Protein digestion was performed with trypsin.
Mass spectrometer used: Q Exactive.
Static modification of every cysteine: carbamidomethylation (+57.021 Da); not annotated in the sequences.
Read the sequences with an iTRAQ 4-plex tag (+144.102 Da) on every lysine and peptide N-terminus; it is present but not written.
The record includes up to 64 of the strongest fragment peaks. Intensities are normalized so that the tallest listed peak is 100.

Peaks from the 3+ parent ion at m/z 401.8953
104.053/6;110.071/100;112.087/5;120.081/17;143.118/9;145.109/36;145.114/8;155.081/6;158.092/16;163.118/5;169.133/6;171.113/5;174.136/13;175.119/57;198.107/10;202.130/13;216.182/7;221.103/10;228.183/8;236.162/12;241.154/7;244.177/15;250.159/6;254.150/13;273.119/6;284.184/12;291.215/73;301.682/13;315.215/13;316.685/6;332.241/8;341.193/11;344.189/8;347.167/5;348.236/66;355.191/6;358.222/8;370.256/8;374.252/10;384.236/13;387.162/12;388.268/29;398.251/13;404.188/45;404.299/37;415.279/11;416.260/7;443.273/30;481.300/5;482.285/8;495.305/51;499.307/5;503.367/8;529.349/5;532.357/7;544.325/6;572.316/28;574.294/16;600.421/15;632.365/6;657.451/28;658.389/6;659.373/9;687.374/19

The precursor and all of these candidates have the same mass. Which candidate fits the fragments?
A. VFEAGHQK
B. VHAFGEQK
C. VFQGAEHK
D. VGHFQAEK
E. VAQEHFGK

E = VAQEHFGK. Matches (b and y ions) = 2 for A, 2 for B, 2 for C, 2 for D and 10 for E.

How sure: confident
Annotation: 110.071 imm H, 120.081 imm F, 145.109 cleaved tag, 216.182 a1, 244.177 b1, 291.215 y1, 315.215 b2, 316.685 y4++, 348.236 y2, 355.191 b5++, 415.279 a3, 443.273 b3, 495.305 y3, 544.325 a4, 572.316 b4, 632.365 y4